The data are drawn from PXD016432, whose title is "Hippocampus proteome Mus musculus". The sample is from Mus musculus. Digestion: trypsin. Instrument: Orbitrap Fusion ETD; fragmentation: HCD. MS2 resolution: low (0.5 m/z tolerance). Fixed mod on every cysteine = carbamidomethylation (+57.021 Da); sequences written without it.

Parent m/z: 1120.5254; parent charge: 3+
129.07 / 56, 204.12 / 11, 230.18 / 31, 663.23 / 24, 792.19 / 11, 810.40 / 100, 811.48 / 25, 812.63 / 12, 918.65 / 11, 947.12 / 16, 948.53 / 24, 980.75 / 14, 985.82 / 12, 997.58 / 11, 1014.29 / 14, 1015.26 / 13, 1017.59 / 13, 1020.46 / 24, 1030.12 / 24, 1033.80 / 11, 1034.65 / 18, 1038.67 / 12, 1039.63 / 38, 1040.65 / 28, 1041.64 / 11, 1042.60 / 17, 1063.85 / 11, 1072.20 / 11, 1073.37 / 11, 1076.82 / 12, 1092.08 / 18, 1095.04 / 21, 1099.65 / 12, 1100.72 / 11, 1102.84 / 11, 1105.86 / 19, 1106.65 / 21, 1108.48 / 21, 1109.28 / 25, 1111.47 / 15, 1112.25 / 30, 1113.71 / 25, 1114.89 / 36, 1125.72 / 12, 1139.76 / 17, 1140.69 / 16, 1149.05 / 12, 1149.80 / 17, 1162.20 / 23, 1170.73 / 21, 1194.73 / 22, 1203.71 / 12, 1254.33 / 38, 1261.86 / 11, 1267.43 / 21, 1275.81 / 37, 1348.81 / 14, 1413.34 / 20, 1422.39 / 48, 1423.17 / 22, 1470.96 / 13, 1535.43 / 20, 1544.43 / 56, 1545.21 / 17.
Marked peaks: no ion series assigned
Top candidate: not identified
Measured neutral mass: 3358.554 Da